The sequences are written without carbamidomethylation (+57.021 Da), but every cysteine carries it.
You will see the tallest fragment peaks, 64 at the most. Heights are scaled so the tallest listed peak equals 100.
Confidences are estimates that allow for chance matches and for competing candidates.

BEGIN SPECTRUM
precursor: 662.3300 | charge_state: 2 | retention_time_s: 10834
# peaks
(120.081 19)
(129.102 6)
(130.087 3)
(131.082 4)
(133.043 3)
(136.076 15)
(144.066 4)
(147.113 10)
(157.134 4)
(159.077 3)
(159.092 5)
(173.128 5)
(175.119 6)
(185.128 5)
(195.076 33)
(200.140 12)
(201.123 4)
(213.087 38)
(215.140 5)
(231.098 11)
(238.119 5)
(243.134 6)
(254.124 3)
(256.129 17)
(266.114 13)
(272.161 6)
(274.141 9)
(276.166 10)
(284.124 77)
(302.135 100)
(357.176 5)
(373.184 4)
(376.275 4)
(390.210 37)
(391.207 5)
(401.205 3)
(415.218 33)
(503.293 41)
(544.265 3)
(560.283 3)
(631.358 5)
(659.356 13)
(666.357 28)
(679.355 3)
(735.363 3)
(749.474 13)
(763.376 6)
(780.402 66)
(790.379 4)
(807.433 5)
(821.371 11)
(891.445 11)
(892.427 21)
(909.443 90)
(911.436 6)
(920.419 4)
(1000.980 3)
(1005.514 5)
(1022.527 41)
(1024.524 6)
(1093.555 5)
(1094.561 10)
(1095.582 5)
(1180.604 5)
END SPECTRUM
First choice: [+42.0106]-TSALENYINRT
Reliability: 0.99
Formula: C56H90N16O21 | Monoisotopic mass: 1322.6466 Da | Share of listed intensity explained: 73% | Source protein: U6 snRNA-associated Sm-like protein LSm8 (LSM8, O95777) | Position in protein: 2-12 | Protein's organism: Homo sapiens | Neutral mass: 1322.645 Da | Residues whose order the peaks leave open: R10-T11
Assignments: [(302.14, "b3"), (909.44, "y7"), (284.12, "b3-H2O"), (780.40, "y6"), (503.29, "y4"), (1022.53, "y8"), (213.09, "b2-H2O"), (390.21, "y3"), (415.22, "b4"), (666.36, "y5"), (892.43, "y7-NH3"), (136.08, "immonium Y"), (821.37, "b7"), (231.10, "b2"), (276.17, "y2"), (274.14, "a3"), (243.13, "LE internal"), (763.38, "y6-NH3"), (272.16, "SAL internal"), (1093.56, "y9"), (1180.60, "y10"), (185.13, "AL internal"), (357.18, "LEN internal"), (215.14, "LE-CO internal"), (131.08, "SA-CO internal"), (157.13, "AL-CO internal"), (373.18, "y3-NH3"), (144.07, "b1"), (544.27, "b5"), (159.08, "SA internal"), (401.21, "SALE internal")]

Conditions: Sample source (organism): Homo sapiens. Ion dissociation was performed by HCD.